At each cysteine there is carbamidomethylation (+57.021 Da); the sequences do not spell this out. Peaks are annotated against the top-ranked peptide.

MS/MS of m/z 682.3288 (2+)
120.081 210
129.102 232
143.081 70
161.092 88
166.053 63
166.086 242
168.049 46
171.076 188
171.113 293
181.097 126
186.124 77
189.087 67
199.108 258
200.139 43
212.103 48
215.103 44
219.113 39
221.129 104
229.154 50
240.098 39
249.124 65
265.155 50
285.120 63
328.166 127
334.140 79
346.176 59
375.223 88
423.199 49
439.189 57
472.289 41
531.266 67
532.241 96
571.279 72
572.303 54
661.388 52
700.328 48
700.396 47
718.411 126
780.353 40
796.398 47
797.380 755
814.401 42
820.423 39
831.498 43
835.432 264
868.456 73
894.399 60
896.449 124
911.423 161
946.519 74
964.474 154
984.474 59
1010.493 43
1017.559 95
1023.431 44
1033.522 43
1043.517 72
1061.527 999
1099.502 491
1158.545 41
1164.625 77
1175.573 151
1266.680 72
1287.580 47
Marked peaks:
166.09,y1
265.16,y2
835.43,y7
964.47,y8
1061.53,y9
531.27,y9++
1175.57,y10
189.09,b2
984.47,b9
1099.50,b10
1043.52,y9-H2O
1158.55,y10-NH3
171.08,b2-H2O
285.12,b3-H2O
161.09,a2
212.10,int. NP
215.10,int. DV
120.08,imm F
Assignment: STNPEGRLEDVF [high]
Modifications: none | Molecular formula: C58H90N16O22 | Precursor error: +1.1 ppm | Cleavages seen: 7 of 11 | Source protein: Sugar phosphate transporter domain-containing protein (C29H12.2, Q18315) | Residues: 248-259 | Organism: Caenorhabditis elegans | Residues the ladder does not order: S1-T2, G6-E9

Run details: The sample under study is from Caenorhabditis elegans. Conditions of this sample: strain: syp-4::ha(ie29); gfp::cosa-1(meIs8); genotype: HA-tagged SYP-4, GFP-tagged COSA-1; material: meiotic nuclei from germline; time: young adult (48 hours after L1); medium: peptone-enriched nematode growth medium with E. coli OP50; treatment: bait: anti-HA antibody (SYP-4::HA); extract: anti-HA immunoprecipitation, in-gel digestion. The proteins had been digested by chymotrypsin.